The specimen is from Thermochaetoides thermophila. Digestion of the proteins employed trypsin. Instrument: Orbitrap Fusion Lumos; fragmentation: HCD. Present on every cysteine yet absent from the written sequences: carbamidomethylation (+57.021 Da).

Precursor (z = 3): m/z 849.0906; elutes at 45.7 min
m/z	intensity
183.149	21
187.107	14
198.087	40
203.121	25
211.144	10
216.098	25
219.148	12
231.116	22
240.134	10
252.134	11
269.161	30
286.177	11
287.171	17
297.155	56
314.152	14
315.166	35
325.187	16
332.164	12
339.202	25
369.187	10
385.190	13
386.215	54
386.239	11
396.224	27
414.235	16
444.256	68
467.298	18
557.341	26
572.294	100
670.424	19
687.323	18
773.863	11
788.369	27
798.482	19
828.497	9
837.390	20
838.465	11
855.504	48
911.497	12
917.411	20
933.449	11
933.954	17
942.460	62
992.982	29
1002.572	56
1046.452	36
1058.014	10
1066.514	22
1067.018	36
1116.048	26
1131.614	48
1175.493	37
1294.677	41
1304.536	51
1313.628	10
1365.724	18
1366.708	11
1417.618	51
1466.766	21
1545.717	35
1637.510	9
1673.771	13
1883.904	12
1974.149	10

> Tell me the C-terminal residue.
R = arginine.

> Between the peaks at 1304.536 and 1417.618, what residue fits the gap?
Between the peaks lies a gap of 113.082, matching leucine or isoleucine (L/I), for which the residue mass is 113.084.

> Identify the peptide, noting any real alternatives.
1. GASVVFTPIQKLEEEETDWPNR [almost certain]

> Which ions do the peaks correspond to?
183.149 is internal PI-CO | 187.107 is internal SV | 198.087 is b3-H2O | 211.144 is internal PI | 216.098 is b3 | 286.177 is internal SVV | 287.171 is a4 | 297.155 is b4-H2O | 315.166 is b4 | 339.202 is internal PIQ | 369.187 is y3-NH3 | 386.215 is y3 | 386.239 is a5 | 396.224 is b5-H2O | 414.235 is b5 | 467.298 is internal PIQK | 572.294 is y4 | 687.323 is y5 | 788.369 is y6 | 837.390 is y13++ | 917.411 is y7 | 933.449 is y15-H2O++ | 933.954 is y15-NH3++ | 942.460 is y15++ | 992.982 is y16++ | 1046.452 is y8 | 1058.014 is y17-NH3++ | 1066.514 is y17++ | 1067.018 is y17++ iso1 | 1116.048 is y18++ | 1175.493 is y9 | 1304.536 is y10 | 1417.618 is y11 | 1545.717 is y12 | 1673.771 is y13 | 1883.904 is y15

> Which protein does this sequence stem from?
ATP-dependent 6-phosphofructokinase (CTHT_0014530, G0S1R4, Chaetomium thermophilum), residues 870 to 891.